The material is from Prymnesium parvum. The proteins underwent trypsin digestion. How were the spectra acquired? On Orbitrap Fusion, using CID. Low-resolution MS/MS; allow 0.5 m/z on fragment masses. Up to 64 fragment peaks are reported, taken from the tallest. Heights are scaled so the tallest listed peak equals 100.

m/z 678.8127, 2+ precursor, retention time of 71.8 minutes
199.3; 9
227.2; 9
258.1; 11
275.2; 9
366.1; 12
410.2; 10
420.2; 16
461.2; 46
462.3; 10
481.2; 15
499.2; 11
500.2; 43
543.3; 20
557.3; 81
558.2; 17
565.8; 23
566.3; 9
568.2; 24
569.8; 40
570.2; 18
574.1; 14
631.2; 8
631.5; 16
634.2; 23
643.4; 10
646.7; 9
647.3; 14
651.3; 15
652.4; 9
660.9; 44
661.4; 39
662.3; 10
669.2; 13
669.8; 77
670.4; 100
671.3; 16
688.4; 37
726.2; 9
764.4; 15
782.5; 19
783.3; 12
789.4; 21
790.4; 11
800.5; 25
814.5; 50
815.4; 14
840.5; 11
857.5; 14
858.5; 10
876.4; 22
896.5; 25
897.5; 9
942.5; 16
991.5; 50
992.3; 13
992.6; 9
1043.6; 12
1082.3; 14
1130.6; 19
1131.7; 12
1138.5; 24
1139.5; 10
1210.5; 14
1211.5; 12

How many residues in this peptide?
It contains 12 residues.

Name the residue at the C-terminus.
K, that is, lysine.

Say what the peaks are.
y2 (275.2), y3 (461.2), y6 (688.4), y7 (789.4), y8 (876.4), y9 (991.5), y10 (1138.5), y10^2+ (569.8), y11^2+ (643.4), b3 (366.1), b4 (481.2), b5 (568.2), b6 (669.2), b7 (726.2), b9 (896.5), b10 (1082.3), b11 (1210.5), y2-NH3 (258.1), y4-NH3 (557.3), b6-H2O (651.3), precursor-H2O^2+ (669.8), y3 M+1 (462.3), y4-NH3 M+1 (558.2), y7 M+1 (790.4), b9 M+1 (897.5), y10 M+1 (1139.5), b11 M+1 (1211.5)

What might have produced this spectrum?
1. AFM(+15.99)DSTGGLWQK | 99%

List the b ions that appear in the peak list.
b3, b4, b5, b6, b7, b9, b10 and b11.